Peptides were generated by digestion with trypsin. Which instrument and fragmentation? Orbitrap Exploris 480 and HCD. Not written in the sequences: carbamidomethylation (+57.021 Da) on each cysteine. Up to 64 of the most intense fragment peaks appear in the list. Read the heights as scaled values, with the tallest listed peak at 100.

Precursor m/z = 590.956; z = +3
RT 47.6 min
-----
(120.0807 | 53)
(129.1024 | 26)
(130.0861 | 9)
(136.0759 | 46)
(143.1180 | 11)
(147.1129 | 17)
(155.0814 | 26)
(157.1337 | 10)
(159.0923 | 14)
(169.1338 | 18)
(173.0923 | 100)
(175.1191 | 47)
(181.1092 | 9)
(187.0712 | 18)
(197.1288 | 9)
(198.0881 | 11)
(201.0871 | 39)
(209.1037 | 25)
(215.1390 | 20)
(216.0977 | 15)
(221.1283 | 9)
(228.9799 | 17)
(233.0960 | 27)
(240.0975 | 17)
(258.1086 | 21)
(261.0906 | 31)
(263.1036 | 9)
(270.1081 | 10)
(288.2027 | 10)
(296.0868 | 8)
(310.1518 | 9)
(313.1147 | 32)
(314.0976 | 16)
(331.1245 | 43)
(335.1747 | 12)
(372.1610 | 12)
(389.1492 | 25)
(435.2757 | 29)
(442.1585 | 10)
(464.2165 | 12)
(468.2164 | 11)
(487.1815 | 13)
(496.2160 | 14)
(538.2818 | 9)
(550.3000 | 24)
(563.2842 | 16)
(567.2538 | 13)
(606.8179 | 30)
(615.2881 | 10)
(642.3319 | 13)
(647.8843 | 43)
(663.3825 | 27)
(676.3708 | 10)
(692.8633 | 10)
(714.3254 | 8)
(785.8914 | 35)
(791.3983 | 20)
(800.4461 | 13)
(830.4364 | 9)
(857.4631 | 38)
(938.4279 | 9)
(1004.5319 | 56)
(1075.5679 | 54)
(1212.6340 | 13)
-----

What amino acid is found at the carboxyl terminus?
It is arginine (R).

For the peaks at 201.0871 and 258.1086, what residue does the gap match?
Subtraction gives 57.0215, which matches the residue mass of glycine (G) (57.0215).

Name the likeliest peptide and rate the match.
AEGETAHAFGHLDFIR (prob. 99%)

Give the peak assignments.
175.1191	y1 +R
288.2027	y2 +I
435.2757	y3 +F
550.3000	y4 +D
663.3825	y5 +L
800.4461	y6 +H
857.4631	y7 +G
1004.5319	y8 +F
1075.5679	y9 +A
1212.6340	y10 +H
606.8179	y10++
642.3319	y11++ +A
692.8633	y12++ +T
785.8914	y14++ +GE
201.0871	b2 +AE
258.1086	b3 +G
240.0975	b3-H2O
173.0923	a2
181.1092	internal-AH-CO
187.0712	internal-EG
209.1037	internal-AH
263.1036	internal-DF
310.1518	internal-TAH
120.0807	F immonium

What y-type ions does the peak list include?
y1, y2, y3, y4, y5, y6, y7, y8, y9, y10, y11, y12 and y14.